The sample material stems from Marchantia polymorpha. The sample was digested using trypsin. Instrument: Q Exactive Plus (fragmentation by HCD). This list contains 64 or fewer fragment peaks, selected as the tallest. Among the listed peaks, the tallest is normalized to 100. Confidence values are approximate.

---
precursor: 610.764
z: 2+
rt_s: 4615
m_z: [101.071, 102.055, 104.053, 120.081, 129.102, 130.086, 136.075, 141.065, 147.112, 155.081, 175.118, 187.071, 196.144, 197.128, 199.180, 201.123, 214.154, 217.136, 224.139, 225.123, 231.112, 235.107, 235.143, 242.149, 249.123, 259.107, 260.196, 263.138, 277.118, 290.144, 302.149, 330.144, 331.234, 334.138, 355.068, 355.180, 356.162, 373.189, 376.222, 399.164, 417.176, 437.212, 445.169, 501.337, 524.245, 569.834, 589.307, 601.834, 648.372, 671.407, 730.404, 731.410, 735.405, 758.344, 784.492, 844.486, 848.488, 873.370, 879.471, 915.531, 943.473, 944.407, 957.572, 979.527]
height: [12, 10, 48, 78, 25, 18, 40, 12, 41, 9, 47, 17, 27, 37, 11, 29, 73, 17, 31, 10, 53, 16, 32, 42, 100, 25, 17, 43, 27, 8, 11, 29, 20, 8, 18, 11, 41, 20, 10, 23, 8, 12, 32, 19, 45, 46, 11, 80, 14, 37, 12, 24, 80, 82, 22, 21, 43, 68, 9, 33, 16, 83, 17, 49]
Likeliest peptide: EFADFSSFDR (0.99)
PTMs: none
Elemental formula: C55H73N13O19
Calculated monoisotopic mass: 1219.5146 Da
Explained intensity: 33%
Bonds covered: 7 of 9
Observed mass: 1219.513 Da
Annotation:
- 249.123: a2
- 944.407: y8
- 758.344: y6
- 120.081: immonium F
- 873.370: y7
- 175.118: y1
- 524.245: y4
- 445.169: b4-H2O
- 330.144: b3-H2O
- 277.118: b2
- 259.107: b2-H2O
- 437.212: y3
- 102.055: a1
- 290.144: y2
- 334.138: int FAD